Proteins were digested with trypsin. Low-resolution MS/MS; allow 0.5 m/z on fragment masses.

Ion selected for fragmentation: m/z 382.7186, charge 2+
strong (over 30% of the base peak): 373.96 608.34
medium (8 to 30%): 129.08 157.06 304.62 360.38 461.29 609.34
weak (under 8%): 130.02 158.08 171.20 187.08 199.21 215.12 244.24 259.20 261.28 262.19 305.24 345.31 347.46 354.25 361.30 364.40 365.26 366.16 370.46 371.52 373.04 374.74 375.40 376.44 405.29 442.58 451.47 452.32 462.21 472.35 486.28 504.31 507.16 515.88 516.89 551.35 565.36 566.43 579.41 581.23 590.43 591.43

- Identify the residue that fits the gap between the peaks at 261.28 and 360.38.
  Peak-to-peak difference 99.10; matches valine (V), residue mass 99.07.

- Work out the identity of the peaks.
  261.28 y2
360.38 y3
461.29 y4
608.34 y5
304.62 y5 2+
157.06 b2
405.29 b4
504.31 b5
591.43 y5-NH3
486.28 b5-H2O
129.08 a2 or y1-H2O
373.96 precursor-H2O 2+
361.30 y3 13C
462.21 y4 13C
609.34 y5 13C

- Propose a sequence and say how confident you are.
  1. GVFTVNK [99%]

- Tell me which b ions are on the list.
  b2, b4 and b5.

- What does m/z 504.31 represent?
  m/z 504.31: b5, the first 5 residues (GVFTV), charge 1+.

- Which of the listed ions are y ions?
  y2, y3, y4 and y5.

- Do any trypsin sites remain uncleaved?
  There are none.